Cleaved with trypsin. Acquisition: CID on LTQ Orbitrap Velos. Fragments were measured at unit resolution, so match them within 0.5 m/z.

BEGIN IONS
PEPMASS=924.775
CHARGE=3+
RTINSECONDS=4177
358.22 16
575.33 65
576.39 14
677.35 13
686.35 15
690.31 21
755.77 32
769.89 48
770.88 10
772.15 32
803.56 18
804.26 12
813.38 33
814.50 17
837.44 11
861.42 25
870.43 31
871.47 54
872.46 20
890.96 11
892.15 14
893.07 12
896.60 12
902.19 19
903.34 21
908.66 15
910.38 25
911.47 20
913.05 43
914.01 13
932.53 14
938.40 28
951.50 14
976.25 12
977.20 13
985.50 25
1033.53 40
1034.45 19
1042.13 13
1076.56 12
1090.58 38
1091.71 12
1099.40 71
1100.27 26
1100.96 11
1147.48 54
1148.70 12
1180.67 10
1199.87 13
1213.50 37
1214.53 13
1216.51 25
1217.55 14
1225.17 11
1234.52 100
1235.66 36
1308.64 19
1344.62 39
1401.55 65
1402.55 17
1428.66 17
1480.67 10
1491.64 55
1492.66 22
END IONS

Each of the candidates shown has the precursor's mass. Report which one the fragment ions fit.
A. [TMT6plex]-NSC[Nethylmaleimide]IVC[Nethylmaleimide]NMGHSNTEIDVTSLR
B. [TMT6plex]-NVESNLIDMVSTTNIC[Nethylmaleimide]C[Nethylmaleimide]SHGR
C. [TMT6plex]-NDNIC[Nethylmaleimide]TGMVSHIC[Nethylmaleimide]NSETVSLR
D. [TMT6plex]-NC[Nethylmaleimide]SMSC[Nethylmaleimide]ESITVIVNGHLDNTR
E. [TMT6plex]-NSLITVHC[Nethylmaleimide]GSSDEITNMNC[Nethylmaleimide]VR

A, i.e. [TMT6plex]-NSC[Nethylmaleimide]IVC[Nethylmaleimide]NMGHSNTEIDVTSLR. A count of matched b and y ions gives 23 for A, 3 for B, 6 for C, 4 for D and 1 for E.

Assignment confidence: high, 99%
What each peak is:
* 1234.52 = y11
* 1099.40 = b6 or b16++
* 575.33 = y5
* 1401.55 = b9
* 1147.48 = y10
* 871.47 = b5
* 769.89 = b10++
* 1033.53 = y9
* 1344.62 = b8
* 1090.58 = b16-H2O++
* 1213.50 = b7
* 1235.66 = y11 iso1
* 813.38 = b11++
* 772.15 = b4
* 870.43 = b12++
* 861.42 = b12-H2O++
* 985.50 = b14++
* 690.31 = y6
* 872.46 = b5 iso1
* 1034.45 = y9 iso1
* 803.56 = y7
* 1402.55 = b9 iso1
* 1428.66 = y13
* 358.22 = y3-NH3
* 686.35 = y12++
* 951.50 = y16++
* 932.53 = y8
* 576.39 = y5 iso1
* 1214.53 = b7 iso1
* 1199.87 = b18++
* 1042.13 = b15++
* 837.44 = y15++